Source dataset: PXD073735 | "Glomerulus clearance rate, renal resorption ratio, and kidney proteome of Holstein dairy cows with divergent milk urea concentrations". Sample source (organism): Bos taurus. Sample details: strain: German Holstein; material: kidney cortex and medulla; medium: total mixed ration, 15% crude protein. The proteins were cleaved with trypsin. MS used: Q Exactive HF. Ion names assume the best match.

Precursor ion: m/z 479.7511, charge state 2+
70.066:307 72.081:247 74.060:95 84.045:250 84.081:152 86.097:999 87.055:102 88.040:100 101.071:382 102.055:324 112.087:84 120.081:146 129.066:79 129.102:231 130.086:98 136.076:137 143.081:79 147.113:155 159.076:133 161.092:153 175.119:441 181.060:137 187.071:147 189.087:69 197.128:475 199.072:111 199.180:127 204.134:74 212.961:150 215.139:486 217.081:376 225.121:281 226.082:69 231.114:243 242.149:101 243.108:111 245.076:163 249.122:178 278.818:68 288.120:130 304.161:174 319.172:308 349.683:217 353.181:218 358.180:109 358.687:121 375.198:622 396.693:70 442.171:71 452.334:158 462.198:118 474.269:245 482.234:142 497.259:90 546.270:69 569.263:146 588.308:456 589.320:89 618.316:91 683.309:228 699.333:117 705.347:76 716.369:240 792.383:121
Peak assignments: {"72.081": "imm(V)", "84.045": "imm(E-H2O)", "86.097": "imm(L/I)", "87.055": "imm(N)", "101.071": "imm(Q)", "102.055": "a1", "112.087": "imm(R-NH3)", "175.119": "y1", "215.139": "a2", "225.121": "b2-H2O", "242.149": "LQ internal", "243.108": "QN internal", "304.161": "y2", "349.683": "y6-H2O 2+", "353.181": "b3-H2O", "358.687": "y6 2+", "375.198": "y3", "474.269": "y4", "588.308": "y5", "699.333": "y6-NH3", "716.369": "y6"}
Candidate peptides:
- ELQNVAER - 99%
Theoretical neutral mass: 957.4880 Da | Error: -0.3 ppm | Bond coverage: 6 of 7 | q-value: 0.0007 | Source protein: FYVE and coiled-coil domain autophagy adaptor 1 (FYCO1, A0AAA9SH98) | Location: 623-630 | Protein's organism: Bos taurus | Neutral mass: 957.488 Da
Likely co-fragmented peptide: EFNSYGSR, charge 2, m/z 480.21; its peaks: y3 319.172, y4 482.234, y5 569.263, y6 683.309